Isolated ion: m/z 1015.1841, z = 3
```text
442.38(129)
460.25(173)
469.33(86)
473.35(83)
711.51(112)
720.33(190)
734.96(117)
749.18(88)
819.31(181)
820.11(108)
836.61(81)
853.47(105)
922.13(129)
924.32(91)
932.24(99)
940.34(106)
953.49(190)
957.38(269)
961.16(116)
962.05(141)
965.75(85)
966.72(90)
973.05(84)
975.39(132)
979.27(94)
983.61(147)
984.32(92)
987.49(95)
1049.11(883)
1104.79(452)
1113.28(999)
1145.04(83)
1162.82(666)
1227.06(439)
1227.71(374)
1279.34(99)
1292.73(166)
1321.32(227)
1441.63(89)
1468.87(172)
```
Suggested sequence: (ac)-MQTGMEVQDPTESVPLSYALLELPPKK, 0.90
Matched intensity: 56%; Bond coverage: 9 of 26; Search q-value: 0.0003; Order taken from the database: M1-T3, D9-V14, P15-L21, E22-L23, P24-K27
Assigned peaks:
469.33	y4
711.51	y6
1468.87	y13
734.96	y13++
1049.11	y19++
1113.28	y20++
1162.82	y21++
1227.06	y22++
1292.73	y23++
1321.32	y24++
460.25	b4
720.33	b6
819.31	b7
1279.34	b23-H2O++

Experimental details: The sample was obtained from Trypanosoma cruzi Dm28c. The sample: strain: Dm28c; genotype: wild type. Digest: trypsin. Mass spectrometer used: LTQ Orbitrap XL ETD. The fragment scans are low resolution (about ±0.5 m/z).